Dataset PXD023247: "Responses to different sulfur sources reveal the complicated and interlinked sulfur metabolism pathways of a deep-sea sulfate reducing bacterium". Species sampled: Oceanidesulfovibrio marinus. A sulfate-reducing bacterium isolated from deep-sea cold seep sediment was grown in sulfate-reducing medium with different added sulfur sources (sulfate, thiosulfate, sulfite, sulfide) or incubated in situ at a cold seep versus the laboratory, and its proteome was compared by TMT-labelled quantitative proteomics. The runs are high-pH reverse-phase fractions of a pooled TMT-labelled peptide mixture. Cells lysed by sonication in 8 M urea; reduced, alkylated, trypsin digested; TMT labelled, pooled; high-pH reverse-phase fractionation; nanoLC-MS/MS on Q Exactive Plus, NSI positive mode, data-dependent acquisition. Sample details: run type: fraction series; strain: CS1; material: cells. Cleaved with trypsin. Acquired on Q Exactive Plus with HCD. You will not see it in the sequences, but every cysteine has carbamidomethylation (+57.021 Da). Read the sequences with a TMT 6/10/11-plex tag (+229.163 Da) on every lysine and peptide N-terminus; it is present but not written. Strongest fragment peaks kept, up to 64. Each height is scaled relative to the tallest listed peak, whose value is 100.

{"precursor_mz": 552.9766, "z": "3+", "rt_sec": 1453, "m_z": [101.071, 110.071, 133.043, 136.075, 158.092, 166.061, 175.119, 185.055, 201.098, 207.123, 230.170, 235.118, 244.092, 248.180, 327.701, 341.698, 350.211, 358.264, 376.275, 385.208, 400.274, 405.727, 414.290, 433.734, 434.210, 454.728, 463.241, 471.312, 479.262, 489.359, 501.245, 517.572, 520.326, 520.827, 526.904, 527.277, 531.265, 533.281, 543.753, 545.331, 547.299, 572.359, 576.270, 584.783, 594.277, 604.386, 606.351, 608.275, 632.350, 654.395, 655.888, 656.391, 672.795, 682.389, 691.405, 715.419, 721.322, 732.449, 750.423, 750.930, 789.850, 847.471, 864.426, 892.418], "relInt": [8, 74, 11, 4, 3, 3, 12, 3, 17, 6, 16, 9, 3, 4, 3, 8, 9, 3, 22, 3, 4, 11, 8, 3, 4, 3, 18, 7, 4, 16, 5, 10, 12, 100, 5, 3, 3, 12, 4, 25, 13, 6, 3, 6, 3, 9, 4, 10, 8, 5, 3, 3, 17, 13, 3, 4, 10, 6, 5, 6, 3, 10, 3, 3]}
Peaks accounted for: {"376.275": "y1 +K", "489.359": "y2 +L", "604.386": "y3 +D", "732.449": "y4 +Q", "847.471": "y5 +D", "414.290": "b2 +LA", "545.331": "b3 +M", "682.389": "b4 +H", "341.698": "b4++", "405.727": "b5++ +Q", "463.241": "b6++ +D", "584.783": "b8++ +QD", "358.264": "y1-H2O", "715.419": "y4-NH3", "479.262": "y6-H2O++", "454.728": "b6-NH3++", "576.270": "b8-NH3++", "654.395": "a4", "547.299": "prec-NH3+++", "244.092": "int. QD", "101.071": "immonium Q", "110.071": "immonium H", "230.170": "whole tag"}
Peptide candidates:
1. LAMHQDQDLK	firm
Precursor mass error: +0.5 ppm
Intensity explained: 46%
Backbone bonds with an ion: 8 of 9
Precursor neutral mass: 1655.908 Da
Cleavage: one end was not made by the enzyme
Order not fixed by the main ion series: L1-A2